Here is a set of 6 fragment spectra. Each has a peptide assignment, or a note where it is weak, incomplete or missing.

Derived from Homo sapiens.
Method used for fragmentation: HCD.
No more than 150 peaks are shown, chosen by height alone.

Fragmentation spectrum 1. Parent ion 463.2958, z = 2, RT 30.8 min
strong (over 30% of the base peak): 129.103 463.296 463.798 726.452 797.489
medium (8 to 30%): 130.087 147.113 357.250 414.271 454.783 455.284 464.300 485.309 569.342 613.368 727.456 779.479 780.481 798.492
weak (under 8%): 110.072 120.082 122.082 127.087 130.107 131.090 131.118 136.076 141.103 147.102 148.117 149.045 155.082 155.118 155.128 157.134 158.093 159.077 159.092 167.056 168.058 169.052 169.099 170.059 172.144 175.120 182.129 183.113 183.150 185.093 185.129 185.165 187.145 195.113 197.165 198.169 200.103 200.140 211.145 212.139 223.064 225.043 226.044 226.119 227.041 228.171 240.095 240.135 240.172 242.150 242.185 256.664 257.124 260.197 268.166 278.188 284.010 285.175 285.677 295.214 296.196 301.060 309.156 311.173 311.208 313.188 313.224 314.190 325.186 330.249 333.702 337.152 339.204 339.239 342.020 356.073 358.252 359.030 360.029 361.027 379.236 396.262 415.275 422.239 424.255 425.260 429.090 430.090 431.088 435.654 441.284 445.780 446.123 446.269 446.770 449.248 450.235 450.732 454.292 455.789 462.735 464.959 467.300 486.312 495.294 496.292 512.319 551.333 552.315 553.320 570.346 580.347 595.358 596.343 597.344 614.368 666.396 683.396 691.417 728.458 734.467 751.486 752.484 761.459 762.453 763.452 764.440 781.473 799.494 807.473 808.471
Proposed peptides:
* KALQAGPLK | 99%
Formula: C42H76N12O11 | Protein: Proline-rich protein 11 (PRR11, Q96HE9) | Stretches of unproven order: none
Assigned peaks: precursor++ = 463.296, precursor++ M+1 = 463.798, y8 = 797.489, y1-H2O = 129.103, y7 = 726.452, y8 M+1 = 798.492, precursor-NH3++ = 454.783, y1 = 147.113, y5 = 485.309, precursor-NH3++ M+1 = 455.284, y7 M+1 = 727.456, b6 = 569.342, y1-NH3 = 130.087, b8 = 779.479, y6 = 613.368, precursor++ M+2 = 464.300, y4 = 414.271, y3 = 357.250, b8 M+1 = 780.481, y6-NH3 = 596.343, b2-NH3 = 183.113, a8 = 751.486, b2 = 200.140, b6-NH3 = 552.315, b6 M+1 = 570.346, y5 M+1 = 486.312, y6 M+1 = 614.368, b3 = 313.224, y8 M+2 = 799.494, y2 = 260.197, precursor-NH3++ M+2 = 455.789, y1-H2O M+1 = 130.107, b8-NH3 = 762.453, y6-NH3 M+1 = 597.344, b4-NH3 = 424.255, b2-H2O = 182.129, internal ALQ = 313.188, internal PL-CO = 183.150, b7 = 666.396, b3-H2O = 295.214, a8 M+1 = 752.484, b5 = 512.319, b5-NH3 = 495.294, y7 M+2 = 728.458, y4 M+1 = 415.275, internal LQ = 242.150, b6++ = 285.175, internal AGP = 226.119, b8-NH3 M+1 = 763.452, b4 = 441.284, internal AGPL = 339.204, internal GP = 155.082, precursor-H2O++ = 454.292, y3 M+1 = 358.252, internal AL-CO = 157.134, b6-NH3 M+1 = 553.320, b5++ = 256.664, internal GPL = 268.166, internal PL = 211.145, b7++ = 333.702, b3-NH3 = 296.196, b4-NH3 M+1 = 425.260, internal GP-CO = 127.087, b6-H2O = 551.333, y3-H2O = 339.239, y4-H2O = 396.262, internal QA = 200.103, internal QAG = 257.124, b4-H2O++ = 212.139, y1-NH3 M+1 = 131.090, internal ALQ M+1 = 314.190, b7-NH3++ = 325.186, y1 M+1 = 148.117, b6++ M+1 = 285.677, y2-H2O = 242.185, internal AL = 185.129, a2 = 172.144

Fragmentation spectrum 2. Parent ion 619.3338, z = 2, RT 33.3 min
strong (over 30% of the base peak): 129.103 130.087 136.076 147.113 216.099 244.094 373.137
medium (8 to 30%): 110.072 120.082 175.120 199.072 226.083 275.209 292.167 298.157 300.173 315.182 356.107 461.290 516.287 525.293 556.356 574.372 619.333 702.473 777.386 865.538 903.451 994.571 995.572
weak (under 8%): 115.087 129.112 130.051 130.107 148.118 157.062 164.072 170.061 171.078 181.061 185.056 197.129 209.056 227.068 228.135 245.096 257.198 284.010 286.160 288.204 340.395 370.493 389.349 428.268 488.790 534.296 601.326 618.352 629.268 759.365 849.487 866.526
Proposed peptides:
* NEEYKIWKK | 99%
Formula: C58H88N14O16 | Stretches of unproven order: N1-E2
Assigned peaks: y1-H2O = 129.103, b2 = 244.094, y1 = 147.113, y1-NH3 = 130.087, a2 = 216.099, Imm-Y = 136.076, b3 = 373.137, internal WK = 315.182, y4 = 574.372, b2-H2O = 226.083, y2 = 275.209, y3 = 461.290, b6 = 777.386, b3-NH3 = 356.107, internal IW = 300.173, y7 = 994.571, internal YK = 292.167, y6 = 865.538, y5 = 702.473, precursor++ = 619.333, y7 M+1 = 995.572, y2-H2O = 257.198, internal KIW = 428.268, internal EYKI = 534.296, b6-H2O = 759.365, b2-NH3 = 227.068, y7-H2O++ = 488.790, b2 M+1 = 245.096, y1 M+1 = 148.118

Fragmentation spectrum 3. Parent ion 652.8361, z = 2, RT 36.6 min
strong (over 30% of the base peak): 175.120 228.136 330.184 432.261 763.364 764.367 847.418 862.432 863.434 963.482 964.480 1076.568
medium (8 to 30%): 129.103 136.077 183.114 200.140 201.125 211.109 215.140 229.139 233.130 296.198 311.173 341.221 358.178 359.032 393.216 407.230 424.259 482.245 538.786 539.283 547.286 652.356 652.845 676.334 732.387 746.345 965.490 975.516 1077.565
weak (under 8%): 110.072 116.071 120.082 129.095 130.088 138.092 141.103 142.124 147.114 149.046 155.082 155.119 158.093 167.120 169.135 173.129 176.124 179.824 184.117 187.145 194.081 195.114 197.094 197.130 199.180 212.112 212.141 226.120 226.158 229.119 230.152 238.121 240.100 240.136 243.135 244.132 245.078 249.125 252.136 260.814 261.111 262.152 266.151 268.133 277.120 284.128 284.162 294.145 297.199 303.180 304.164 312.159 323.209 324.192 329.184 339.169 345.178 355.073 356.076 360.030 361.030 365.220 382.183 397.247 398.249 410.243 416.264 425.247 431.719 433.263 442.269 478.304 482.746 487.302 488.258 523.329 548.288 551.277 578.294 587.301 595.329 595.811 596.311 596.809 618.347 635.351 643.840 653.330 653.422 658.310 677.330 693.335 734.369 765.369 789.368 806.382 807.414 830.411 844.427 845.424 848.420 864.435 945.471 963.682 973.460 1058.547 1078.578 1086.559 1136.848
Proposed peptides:
* LNLTVSEDKER as its M+1 isotope | 90%
Formula: C54H94N16O21 | Protein: Histone-lysine N-methyltransferase SETMAR (SETMAR, Q53H47) | Stretches of unproven order: none
Assigned peaks: b2 = 228.136, y6 = 763.364, y7 = 862.432, y8 = 963.482, y8 M+1 = 964.480, y3 = 432.261, y7 M+1 = 863.434, y6 M+1 = 764.367, y9 = 1076.568, y1 = 175.120, internal TV-H2O = 183.114, y9++ = 538.786, b2-NH3 = 211.109, y9 M+1 = 1077.565, y4 = 547.286, a2 = 200.140, internal TV = 201.125, y5 = 676.334, b4-H2O = 424.259, internal NLT-H2O = 311.173, b3 = 341.221, internal LT = 215.140, y9++ M+1 = 539.283, b2 M+1 = 229.139, y8 M+2 = 965.490, y8++ = 482.245, y7++ = 431.719, y3 M+1 = 433.263, internal TV-CO = 173.129, b4-NH3 = 425.247, y7-H2O = 844.427, y2 = 304.164, precursor-NH3++ = 643.840, y10++ M+1 = 596.311, internal LT-H2O = 197.130, internal LT-CO = 187.145, y8-H2O = 945.471, internal DK = 244.132, y9-H2O = 1058.547, y4 M+1 = 548.288, y6 M+2 = 765.369, y7 M+2 = 864.435, y8++ M+1 = 482.746, b4 = 442.269, y1 M+1 = 176.124, b3-H2O = 323.209, y10-NH3++ = 587.301, y7-H2O M+1 = 845.424, b2-NH3 M+1 = 212.112, y10++ M+2 = 596.809, y10++ = 595.811, y6++ = 382.183, internal ED = 245.078, internal TV-H2O M+1 = 184.117, b5-H2O = 523.329, internal NLT = 329.184, b3-NH3 = 324.192, y1-NH3 = 158.093

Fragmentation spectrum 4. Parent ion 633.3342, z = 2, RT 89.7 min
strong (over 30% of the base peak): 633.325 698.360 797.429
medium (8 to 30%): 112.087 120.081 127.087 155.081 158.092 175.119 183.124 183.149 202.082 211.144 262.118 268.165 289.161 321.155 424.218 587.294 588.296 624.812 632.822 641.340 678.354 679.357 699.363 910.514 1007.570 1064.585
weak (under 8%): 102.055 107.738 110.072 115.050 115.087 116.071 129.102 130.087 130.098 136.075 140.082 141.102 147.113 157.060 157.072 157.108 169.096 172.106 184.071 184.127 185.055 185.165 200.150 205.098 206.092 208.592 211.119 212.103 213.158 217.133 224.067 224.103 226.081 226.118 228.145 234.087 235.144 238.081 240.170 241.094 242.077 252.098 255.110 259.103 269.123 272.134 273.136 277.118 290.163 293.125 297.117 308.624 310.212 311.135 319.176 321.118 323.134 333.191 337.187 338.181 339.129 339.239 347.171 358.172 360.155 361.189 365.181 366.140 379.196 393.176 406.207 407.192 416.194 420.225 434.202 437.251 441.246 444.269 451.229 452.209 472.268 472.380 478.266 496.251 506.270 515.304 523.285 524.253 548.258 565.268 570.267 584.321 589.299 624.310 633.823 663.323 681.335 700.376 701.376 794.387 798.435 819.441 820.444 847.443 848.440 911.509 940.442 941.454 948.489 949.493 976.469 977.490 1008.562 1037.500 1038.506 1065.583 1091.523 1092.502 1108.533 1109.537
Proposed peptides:
* SNGPLVGGFVYR | 99%
Formula: C58H88N16O16 | Protein: Hedgehog-interacting protein (HHIP, Q96QV1) | Stretches of unproven order: S1-N2
Assigned peaks: y6 = 698.360, y7 = 797.429, y1 = 175.119, Imm-F = 120.081, internal GP = 155.081, internal PL-CO = 183.149, y8 = 910.514, y6 M+1 = 699.363, internal PL = 211.144, y9 = 1007.570, internal GPL = 268.165, y5 = 641.340, internal GP-CO = 127.087, internal GGF = 262.118, b2 = 202.082, Imm-R-NH3 = 112.087, y10 = 1064.585, y2-NH3 = 321.155, y1-NH3 = 158.092, internal VGGF = 361.189, y7 M+1 = 798.435, Imm-Y = 136.075, y2 = 338.181, y1-H2O = 157.108, b4-NH3 = 339.129, internal GG = 115.050, y6-NH3 = 681.335, b2-NH3 = 185.055, y3 = 437.251, b3 = 259.103, y3-NH3 = 420.225, y5-NH3 = 624.310, b5-NH3 = 452.209, y8 M+1 = 911.509, b3-NH3 = 242.077, y10 M+1 = 1065.583, b3-H2O = 241.094, internal PLV = 310.212, b5-H2O = 451.229, internal LV-CO = 185.165, y4 = 584.321, internal NGP = 269.123, internal LV = 213.158, internal GF = 205.098, b2-H2O = 184.071

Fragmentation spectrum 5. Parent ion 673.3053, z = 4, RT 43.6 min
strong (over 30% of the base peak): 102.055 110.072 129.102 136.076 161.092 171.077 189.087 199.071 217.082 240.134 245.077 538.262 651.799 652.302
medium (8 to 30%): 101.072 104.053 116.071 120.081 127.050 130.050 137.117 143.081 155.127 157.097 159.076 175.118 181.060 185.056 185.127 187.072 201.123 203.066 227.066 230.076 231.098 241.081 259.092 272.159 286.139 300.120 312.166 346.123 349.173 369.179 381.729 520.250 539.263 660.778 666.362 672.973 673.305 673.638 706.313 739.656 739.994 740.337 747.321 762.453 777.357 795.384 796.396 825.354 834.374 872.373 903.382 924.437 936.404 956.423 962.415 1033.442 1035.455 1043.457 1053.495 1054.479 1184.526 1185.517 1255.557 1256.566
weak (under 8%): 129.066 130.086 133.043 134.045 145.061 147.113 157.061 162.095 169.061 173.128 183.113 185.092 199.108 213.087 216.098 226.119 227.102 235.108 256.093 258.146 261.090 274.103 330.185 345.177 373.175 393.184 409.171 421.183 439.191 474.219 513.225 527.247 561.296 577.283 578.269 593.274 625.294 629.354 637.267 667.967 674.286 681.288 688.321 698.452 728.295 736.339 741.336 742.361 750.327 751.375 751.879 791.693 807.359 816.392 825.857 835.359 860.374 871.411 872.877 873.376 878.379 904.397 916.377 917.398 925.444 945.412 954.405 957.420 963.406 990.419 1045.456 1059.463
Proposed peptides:
* TSEGVTNEKGTDSQAMEEEKPEGHV as its M+1 isotope | 60%
* TSEGVTN[+0.9840]EKGTDSQAMEEEKPEGHV | 25%
A deamidated peptide is hard to tell from a heavier isotope of the unmodified one.
Protein: Peptidyl-prolyl cis-trans isomerase FKBP5 (FKBP5, Q13451)
Assigned peaks under the best match: y5 = 538.262, a2 = 161.092, b2 = 189.087, Imm-E = 102.055, internal GVT-H2O = 240.134, Imm-H = 110.072, b2-H2O = 171.077, y9 = 1053.495, y5 M+1 = 539.263, b3-H2O = 300.120, y8 = 924.437, y3 = 312.166, y6 = 666.362, Imm-Q = 101.072, y10 = 1184.526, Imm-M = 104.053, y11 M+1 = 1256.566, y23+++ = 834.374, y7 = 795.384, y16++ = 872.373, y11 = 1255.557, y9-H2O = 1035.455, y5-H2O = 520.250, internal EGV = 286.139, y9++ = 527.247, y8 M+1 = 925.444, internal SEG = 274.103, internal PEGH = 421.183, y15-NH3++ = 835.359, internal GVT = 258.146, y16++ M+2 = 873.376, y16++ M+1 = 872.877, internal SEG-H2O = 256.093, b5 = 474.219, a2 M+1 = 162.095, b21+++ = 750.327

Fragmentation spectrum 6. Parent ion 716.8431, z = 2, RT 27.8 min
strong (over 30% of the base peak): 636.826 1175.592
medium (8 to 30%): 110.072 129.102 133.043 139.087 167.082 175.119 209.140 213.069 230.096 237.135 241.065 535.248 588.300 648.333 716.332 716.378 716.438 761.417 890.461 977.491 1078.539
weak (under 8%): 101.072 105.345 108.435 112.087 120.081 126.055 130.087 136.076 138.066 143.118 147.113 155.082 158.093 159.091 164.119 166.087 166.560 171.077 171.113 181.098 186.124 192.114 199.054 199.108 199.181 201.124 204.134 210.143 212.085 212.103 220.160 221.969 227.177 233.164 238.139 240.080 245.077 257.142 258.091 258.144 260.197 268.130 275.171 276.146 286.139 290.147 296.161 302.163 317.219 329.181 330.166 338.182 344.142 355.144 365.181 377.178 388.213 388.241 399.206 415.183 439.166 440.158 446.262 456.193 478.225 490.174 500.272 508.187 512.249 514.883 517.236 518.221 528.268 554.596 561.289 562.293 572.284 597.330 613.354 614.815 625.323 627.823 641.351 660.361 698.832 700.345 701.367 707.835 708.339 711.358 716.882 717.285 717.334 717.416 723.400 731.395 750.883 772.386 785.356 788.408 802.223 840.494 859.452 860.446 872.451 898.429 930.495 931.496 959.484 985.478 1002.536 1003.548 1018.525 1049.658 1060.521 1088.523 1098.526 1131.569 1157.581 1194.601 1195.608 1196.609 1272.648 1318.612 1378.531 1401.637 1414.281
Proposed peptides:
* C[+57.0215]PPTSELLGTSDR | 99%
Formula: C58H97N17O23S | Protein: Glutathione peroxidase 3 (GPX3, P22352) | Stretches of unproven order: none
Assigned peaks: y11 = 1175.592, y12++ = 636.826, a2 = 230.096, a1 = 133.043, y9 = 977.491, y10 = 1078.539, y5 = 535.248, y1 = 175.119, y7 = 761.417, y6 = 648.333, y8 = 890.461, y11++ = 588.300, y11-H2O = 1157.581, precursor-H2O++ = 707.835, internal LG = 171.113, b2 = 258.091, b3 = 355.144, internal PT = 199.108, y12-H2O++ = 627.823, b2-H2O = 240.080, internal PTSE = 415.183, internal PTSEL = 528.268, y3 = 377.178, internal PTSELL = 641.351, internal PT-H2O = 181.098, y10-H2O = 1060.521, y4 = 478.225, b4 = 456.193, y1-NH3 = 158.093, internal PTS-H2O = 268.130, internal LL-CO = 199.181, y5-NH3 = 518.221, y9-H2O = 959.484, internal SEL = 330.166, internal LG-CO = 143.118, b7 = 785.356, internal LL = 227.177, Imm-R-NH3 = 112.087, internal PPTSEL = 625.323, internal PPT = 296.161, y8-H2O = 872.451, y12 = 1272.648, internal PTS = 286.139, y5-H2O = 517.236, precursor-H2O++ M+1 = 708.339, y2 = 290.147, b8 = 898.429